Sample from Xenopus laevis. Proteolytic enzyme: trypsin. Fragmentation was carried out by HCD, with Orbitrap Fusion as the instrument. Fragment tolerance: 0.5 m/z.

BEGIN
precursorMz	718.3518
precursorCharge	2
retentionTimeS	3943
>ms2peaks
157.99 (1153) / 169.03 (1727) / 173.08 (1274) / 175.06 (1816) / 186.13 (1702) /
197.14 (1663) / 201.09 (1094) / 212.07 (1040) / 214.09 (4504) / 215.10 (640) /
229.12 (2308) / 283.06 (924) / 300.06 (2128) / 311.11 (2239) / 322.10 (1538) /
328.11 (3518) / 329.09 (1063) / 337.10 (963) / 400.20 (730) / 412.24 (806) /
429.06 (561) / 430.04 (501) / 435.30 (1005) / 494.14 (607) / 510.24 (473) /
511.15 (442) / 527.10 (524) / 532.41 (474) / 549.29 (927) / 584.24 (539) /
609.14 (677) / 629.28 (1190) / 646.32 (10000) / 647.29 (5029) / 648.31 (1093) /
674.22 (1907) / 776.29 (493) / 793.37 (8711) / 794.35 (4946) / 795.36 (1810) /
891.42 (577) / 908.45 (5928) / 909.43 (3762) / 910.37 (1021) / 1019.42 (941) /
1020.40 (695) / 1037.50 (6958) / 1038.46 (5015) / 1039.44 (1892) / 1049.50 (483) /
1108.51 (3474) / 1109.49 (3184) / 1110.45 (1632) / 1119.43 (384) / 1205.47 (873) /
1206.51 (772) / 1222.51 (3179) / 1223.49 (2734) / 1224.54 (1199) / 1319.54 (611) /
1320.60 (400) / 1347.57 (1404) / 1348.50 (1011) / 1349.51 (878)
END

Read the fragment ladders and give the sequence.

The precursor's neutral mass is 1434.689 Da, given m/z 718.3518 and charge 2+.

For the y series, read from the C-terminus and start from water plus a proton (19.018):
y1 175.06: +156.04 = R
y2 322.10: +147.04 = F
y3 435.30: +113.20 = L/I
y4 549.29: +113.99 = N
y5 646.32: +97.03 = P
y6 793.37: +147.05 = F
y7 908.45: +115.08 = D
y8 1037.50: +129.05 = E
y9 1108.51: +71.01 = A
y10 1222.51: +114.00 = N
Last y ion to whole peptide (MH+): 213.19 = a gap that may be G + R, or N + V (this step gives no order)

b fragments, read from the N-terminus, starting with one proton (1.007):
b2 214.09: +213.08 = a gap that may be G + R, or N + V (this step gives no order)
b3 328.11: +114.02 = N

What the steps support is [213.08 Da]NAEDFPNLFR; they leave the rest open. Leu and Ile weigh the same, so both are written L.

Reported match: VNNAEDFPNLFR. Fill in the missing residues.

213.08: VN, 213.111 by calculation
Its calculated mass is 1434.689 Da, and the precursor gives 1434.689.

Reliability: 0.99
Ion assignments: y1 (175.06); y2 (322.10); y3 (435.30); y4 (549.29); y5 (646.32); y6 (793.37); y7 (908.45); y8 (1037.50); y9 (1108.51); y10 (1222.51); b2 (214.09); b3 (328.11); y1-NH3 (157.99); y5-NH3 (629.28); y6-NH3 (776.29); y7-NH3 (891.42); y8-H2O (1019.42); y10-NH3 (1205.47); y11-NH3 (1319.54); b2-NH3 (197.14); b3-NH3 (311.11); b5-H2O (510.24); a2 (186.13); a3 (300.06); y5 M+1 (647.29); y6 M+1 (794.35); y7 M+1 (909.43); y8 M+1 (1038.46); y10-NH3 M+1 (1206.51); y10 M+1 (1223.49); y11-NH3 M+1 (1320.60)